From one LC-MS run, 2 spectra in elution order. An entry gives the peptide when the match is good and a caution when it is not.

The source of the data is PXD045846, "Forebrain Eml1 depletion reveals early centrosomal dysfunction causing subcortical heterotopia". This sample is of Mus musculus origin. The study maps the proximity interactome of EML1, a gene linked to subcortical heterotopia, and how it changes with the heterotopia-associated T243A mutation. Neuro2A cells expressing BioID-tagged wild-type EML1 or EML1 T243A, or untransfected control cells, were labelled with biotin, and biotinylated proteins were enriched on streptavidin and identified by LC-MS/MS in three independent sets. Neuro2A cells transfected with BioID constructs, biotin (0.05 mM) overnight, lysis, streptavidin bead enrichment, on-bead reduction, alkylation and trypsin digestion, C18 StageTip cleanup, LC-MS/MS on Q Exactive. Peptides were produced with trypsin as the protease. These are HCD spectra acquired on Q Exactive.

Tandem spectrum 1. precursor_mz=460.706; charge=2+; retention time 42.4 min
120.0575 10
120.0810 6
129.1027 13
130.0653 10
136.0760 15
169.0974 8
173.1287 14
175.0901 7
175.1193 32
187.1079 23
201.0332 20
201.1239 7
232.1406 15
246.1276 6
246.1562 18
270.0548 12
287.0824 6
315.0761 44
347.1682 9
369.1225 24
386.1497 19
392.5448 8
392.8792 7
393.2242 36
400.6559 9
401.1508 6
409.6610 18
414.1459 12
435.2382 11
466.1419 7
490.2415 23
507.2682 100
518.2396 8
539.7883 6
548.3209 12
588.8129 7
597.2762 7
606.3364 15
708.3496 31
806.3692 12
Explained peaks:
175.1193  y1
246.1562  y2
393.2242  y3
507.2682  y4
606.3364  y5
201.0332  b2
315.0761  b3
414.1459  b4
490.2415  y4-NH3
287.0824  a3
386.1497  a4
120.0810  immonium F
Best candidate: C[Pyro-carbamidomethyl]GNVNFAR
Certainty: leaning
Neutral mass: 919.397 Da

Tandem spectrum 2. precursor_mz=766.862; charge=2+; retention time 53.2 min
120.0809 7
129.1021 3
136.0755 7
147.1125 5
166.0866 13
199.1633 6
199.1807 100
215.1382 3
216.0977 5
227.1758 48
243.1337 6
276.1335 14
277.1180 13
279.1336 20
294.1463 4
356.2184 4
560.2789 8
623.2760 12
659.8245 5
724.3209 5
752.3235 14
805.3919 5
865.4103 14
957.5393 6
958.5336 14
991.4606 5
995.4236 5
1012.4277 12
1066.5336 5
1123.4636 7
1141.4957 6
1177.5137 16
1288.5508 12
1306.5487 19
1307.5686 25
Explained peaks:
166.0866  y1
294.1463  y2
805.3919  y7
991.4606  y9
1177.5137  y11
1306.5487  y12
227.1758  b2
356.2184  b3
865.4103  b8
276.1335  y2-H2O
277.1180  y2-NH3
1288.5508  y12-H2O
199.1807  a2
215.1382  internal-LE-CO
216.0977  internal-SQ
243.1337  internal-LE
120.0809  immonium F
Best candidate: LLEGEDAHLSSSQF
Certainty: confident
Modifications: none | Molecular formula: C66H101N17O25 | Calculated monoisotopic mass: 1531.7155 Da | Intensity explained: 64% | Neutral mass: 1531.709 Da